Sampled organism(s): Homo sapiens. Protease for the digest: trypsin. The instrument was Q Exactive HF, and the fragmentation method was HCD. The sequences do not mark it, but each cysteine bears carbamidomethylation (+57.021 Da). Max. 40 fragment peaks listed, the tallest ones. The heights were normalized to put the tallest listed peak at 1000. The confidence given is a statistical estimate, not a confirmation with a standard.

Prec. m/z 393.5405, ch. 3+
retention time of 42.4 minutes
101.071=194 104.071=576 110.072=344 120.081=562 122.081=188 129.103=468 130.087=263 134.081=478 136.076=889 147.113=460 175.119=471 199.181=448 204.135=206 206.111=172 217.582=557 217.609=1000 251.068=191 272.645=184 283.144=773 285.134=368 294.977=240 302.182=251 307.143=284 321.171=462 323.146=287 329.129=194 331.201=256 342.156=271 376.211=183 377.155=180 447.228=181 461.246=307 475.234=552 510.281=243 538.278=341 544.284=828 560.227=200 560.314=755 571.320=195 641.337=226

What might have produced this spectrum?
HFGPVPPSQGR
Estimated probability: 99%
Close rivals: none close

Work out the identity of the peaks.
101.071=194 [imm. Q] 104.071=576 [?] 110.072=344 [imm. H] 120.081=562 [imm. F] 122.081=188 [?] 129.103=468 [?] 130.087=263 [?] 134.081=478 [?] 136.076=889 [?] 147.113=460 [?] 175.119=471 [y1] 199.181=448 [?] 204.135=206 [?] 206.111=172 [?] 217.582=557 [?] 217.609=1000 [?] 251.068=191 [?] 272.645=184 [y5^2] 283.144=773 [?] 285.134=368 [b2] 294.977=240 [?] 302.182=251 [?] 307.143=284 [?] 321.171=462 [y6^2] 323.146=287 [?] 329.129=194 [?] 331.201=256 [?] 342.156=271 [b3] 376.211=183 [?] 377.155=180 [?] 447.228=181 [y4] 461.246=307 [?] 475.234=552 [?] 510.281=243 [a5] 538.278=341 [b5] 544.284=828 [y5] 560.227=200 [?] 560.314=755 [?] 571.320=195 [?] 641.337=226 [y6]

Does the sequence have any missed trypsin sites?
No.

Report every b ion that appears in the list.
b2, b3 and b5.

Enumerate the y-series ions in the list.
y1, y4, y5 and y6.